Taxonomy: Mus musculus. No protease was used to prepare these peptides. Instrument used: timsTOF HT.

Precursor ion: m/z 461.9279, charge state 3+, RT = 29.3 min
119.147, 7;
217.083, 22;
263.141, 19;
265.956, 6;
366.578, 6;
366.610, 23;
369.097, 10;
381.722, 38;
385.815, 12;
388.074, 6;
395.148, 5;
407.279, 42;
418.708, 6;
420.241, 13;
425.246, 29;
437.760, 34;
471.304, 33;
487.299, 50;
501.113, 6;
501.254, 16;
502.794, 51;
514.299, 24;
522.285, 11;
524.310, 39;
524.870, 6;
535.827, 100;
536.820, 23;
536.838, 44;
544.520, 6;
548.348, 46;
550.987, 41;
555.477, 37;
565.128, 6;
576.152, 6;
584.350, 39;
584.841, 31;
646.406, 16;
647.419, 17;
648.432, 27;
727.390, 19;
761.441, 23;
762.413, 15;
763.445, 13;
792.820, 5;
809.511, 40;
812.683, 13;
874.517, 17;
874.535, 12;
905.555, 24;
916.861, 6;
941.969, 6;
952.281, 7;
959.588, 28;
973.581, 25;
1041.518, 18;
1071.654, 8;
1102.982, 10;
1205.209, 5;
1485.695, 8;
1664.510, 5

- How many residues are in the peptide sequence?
  The peptide is 12 residues long.

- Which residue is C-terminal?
  Phenylalanine, i.e. F.

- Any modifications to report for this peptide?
  None.

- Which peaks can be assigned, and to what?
  b2+ 217.083 | y2+ 263.141 | y7++ 437.760 | y8++ 487.299 | PVLDV internal 524.310 | y9++ 535.827 | y10++ 584.350 | y5+ 646.406 | y6+ 761.441 | y7+ 874.517 | y8+ 973.581

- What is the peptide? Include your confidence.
  SEPPVLDVKRPF
Certainty: very strong, 99%